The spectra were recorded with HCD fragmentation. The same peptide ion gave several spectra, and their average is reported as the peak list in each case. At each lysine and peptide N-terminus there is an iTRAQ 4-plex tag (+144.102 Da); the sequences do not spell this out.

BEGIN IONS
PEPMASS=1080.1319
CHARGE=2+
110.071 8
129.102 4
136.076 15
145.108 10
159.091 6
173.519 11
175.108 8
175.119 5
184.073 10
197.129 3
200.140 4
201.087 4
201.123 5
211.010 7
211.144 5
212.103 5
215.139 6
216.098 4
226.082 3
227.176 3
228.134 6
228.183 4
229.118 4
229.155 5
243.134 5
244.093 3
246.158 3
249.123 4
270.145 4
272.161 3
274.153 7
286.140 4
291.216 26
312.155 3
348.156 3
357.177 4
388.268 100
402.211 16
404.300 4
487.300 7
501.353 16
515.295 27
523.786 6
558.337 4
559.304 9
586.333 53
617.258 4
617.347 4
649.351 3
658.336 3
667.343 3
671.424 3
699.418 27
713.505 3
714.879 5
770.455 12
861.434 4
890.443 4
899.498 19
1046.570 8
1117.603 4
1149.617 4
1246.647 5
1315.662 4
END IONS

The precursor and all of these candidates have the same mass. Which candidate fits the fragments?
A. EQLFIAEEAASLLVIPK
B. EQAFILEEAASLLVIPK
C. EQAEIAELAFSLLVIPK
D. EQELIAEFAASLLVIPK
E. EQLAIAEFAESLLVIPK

(E)
Matched b and y ions per candidate: 8 for A, 8 for B, 7 for C, 7 for D and 14 for E.

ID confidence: secure
Fragment matches:
- 145.108: whole tag
- 201.087: int AE
- 201.123: int SL
- 211.144: int IP
- 227.176: int LL
- 246.158: a1
- 274.153: b1
- 291.216: y1
- 348.156: int AEF
- 388.268: y2
- 402.211: b2
- 487.300: a3
- 501.353: y3
- 515.295: b3
- 558.337: a4
- 586.333: b4
- 671.424: a5
- 699.418: b5
- 713.505: y5
- 770.455: b6
- 899.498: b7
- 1046.570: b8
- 1117.603: b9
- 1246.647: b10
- 1315.662: b11-H2O